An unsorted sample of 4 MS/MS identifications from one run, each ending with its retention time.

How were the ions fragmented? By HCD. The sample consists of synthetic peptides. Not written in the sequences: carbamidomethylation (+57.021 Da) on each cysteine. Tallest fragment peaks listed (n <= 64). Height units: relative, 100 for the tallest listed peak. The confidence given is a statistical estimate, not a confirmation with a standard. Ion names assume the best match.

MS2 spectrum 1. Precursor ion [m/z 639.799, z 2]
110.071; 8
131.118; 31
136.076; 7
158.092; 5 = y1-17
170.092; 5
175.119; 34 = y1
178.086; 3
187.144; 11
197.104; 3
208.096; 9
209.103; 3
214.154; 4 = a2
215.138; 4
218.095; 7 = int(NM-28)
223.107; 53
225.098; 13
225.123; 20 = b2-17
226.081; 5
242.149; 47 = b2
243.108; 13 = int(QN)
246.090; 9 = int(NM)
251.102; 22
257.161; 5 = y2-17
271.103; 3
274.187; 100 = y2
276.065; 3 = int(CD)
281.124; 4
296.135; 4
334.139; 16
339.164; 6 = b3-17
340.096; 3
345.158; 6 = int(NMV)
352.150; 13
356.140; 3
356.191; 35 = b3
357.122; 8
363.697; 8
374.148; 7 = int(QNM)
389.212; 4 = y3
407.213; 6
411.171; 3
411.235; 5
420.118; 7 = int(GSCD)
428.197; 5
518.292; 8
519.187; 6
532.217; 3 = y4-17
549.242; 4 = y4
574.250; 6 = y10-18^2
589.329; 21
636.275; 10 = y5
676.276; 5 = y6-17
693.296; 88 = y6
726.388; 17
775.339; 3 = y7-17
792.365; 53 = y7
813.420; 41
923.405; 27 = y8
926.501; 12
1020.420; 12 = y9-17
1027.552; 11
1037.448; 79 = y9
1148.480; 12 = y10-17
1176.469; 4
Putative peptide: IQNMVGSCDVR, 0.99
RT (min): 26.0

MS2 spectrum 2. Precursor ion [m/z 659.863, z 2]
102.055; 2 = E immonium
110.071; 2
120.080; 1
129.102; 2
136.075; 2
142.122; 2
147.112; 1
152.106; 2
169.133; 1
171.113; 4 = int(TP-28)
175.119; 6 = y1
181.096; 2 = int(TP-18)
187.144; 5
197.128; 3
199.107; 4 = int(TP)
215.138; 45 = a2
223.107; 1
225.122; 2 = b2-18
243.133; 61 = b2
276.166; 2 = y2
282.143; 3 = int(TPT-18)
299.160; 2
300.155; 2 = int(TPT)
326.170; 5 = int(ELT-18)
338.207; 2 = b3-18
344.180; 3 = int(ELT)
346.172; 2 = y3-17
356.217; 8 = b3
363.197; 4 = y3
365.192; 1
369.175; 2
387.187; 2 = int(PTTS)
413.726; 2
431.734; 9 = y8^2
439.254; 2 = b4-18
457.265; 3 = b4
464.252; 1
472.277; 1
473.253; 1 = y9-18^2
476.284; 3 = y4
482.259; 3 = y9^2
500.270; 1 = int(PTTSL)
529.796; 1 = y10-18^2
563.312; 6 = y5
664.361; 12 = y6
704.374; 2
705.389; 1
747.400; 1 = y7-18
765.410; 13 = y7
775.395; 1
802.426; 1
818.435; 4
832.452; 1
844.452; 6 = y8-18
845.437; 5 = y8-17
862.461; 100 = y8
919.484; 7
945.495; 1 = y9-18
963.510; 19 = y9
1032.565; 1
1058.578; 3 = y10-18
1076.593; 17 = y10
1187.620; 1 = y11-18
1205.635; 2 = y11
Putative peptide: LELTPTTSLSTR, 0.99
RT (min): 37.0

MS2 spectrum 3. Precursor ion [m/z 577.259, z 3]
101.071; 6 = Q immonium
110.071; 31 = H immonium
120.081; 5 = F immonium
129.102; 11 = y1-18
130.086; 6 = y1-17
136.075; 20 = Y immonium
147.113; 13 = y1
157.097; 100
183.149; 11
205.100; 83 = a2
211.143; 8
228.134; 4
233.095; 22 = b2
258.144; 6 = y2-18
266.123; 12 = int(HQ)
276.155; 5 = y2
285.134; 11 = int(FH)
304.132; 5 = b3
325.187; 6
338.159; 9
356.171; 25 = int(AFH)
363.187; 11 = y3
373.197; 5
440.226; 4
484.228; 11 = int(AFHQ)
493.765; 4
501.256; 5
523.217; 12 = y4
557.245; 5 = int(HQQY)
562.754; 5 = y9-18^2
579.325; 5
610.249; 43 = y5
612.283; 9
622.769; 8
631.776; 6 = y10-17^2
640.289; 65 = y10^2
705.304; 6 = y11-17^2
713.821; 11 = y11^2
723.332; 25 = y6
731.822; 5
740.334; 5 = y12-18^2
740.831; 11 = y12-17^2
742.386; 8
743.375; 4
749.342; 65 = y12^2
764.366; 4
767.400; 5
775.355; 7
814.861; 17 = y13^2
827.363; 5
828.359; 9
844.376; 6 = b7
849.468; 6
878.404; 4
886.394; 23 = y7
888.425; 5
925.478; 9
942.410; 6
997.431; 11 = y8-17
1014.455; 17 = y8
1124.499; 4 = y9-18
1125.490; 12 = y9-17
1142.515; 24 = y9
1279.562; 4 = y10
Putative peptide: TMAFHQQYLSCSEK, 0.99
RT (min): 29.4

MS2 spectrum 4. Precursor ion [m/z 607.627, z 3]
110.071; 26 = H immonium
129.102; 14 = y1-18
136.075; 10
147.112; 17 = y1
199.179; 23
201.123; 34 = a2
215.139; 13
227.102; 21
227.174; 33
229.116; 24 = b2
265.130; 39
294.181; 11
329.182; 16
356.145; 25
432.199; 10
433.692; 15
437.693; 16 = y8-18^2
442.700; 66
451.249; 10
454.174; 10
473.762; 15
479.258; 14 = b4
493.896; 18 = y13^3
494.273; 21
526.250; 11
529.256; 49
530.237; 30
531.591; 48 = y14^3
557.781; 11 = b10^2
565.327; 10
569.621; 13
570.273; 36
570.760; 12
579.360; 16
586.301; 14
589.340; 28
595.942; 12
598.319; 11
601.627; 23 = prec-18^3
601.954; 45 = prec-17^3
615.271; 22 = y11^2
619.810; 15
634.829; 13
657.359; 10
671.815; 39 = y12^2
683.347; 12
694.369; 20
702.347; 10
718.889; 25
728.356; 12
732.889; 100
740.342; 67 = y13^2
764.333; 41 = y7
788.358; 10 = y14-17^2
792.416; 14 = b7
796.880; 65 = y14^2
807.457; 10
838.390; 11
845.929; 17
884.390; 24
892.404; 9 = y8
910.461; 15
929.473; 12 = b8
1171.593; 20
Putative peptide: DILHLAEHQGTNCGQK, 0.99
RT (min): 31.9